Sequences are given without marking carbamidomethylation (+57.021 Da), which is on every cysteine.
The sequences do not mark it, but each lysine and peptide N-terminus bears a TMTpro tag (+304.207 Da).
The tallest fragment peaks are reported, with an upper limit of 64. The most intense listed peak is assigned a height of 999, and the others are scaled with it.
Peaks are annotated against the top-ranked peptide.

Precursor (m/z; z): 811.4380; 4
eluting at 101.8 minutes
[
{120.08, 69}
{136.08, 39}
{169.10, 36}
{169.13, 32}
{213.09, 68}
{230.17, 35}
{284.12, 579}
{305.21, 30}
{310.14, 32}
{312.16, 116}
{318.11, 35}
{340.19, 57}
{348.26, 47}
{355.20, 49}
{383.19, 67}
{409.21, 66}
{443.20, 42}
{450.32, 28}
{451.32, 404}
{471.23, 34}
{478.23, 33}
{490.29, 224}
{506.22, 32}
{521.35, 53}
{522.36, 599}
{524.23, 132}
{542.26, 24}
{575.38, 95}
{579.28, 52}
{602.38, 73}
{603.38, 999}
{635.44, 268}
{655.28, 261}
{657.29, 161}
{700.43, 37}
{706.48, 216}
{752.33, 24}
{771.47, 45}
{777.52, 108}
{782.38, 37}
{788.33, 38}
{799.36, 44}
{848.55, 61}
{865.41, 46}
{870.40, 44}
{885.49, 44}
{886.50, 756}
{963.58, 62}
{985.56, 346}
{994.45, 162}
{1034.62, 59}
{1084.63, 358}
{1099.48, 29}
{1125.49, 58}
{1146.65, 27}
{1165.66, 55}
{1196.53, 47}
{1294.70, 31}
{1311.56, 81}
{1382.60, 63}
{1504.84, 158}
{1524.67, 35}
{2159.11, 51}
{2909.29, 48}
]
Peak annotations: y1 at 451.32; y2 at 522.36; y3 at 635.44; y4 at 706.48; y5 at 777.52; y6 at 848.55; y7 at 963.58; y8 at 1034.62; y9 at 1165.66; y10 at 1294.70; y12 at 1504.84; y18 at 2159.11; b2 at 490.29; b3 at 603.38; b4 at 700.43; b5 at 771.47; b6 at 886.50; b7 at 985.56; b8 at 1084.63; a3 at 575.38; internal-PA at 169.10; internal-PD at 213.09; internal-PAD at 284.12; internal-PDP at 310.14; internal-VPD at 312.16; internal-MAD at 318.11; internal-PLE at 340.19; internal-PADV at 383.19; internal-VPDP at 409.21; internal-PVDM at 443.20; internal-MPLE at 471.23; internal-PDPVD at 524.23; internal-PLEMA at 542.26; internal-PDPVDM at 655.28; internal-PLEMAD at 657.29; whole tag at 305.21
Likeliest peptide: GQIPADVVPDPVDMPLEMADAAAIAK (secure, 99%)
Molecular formula: C131[13C]14H238N30[15N]4O44S2 | Matched intensity: 83% | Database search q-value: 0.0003 | Source protein: CAP-Gly domain-containing linker protein 4 (Clip4, Q66HD5) | Protein's organism: Rattus norvegicus

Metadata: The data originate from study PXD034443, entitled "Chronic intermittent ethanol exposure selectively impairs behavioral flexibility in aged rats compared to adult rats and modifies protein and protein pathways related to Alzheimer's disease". The material is from Rattus norvegicus. The sample: material: hippocampus; time: young adult (8 weeks old at start); tmt mix: ethanol gavage and water gavage rats; fraction: 19. Digestion of the proteins employed trypsin. For these measurements the instrument was Q Exactive HF.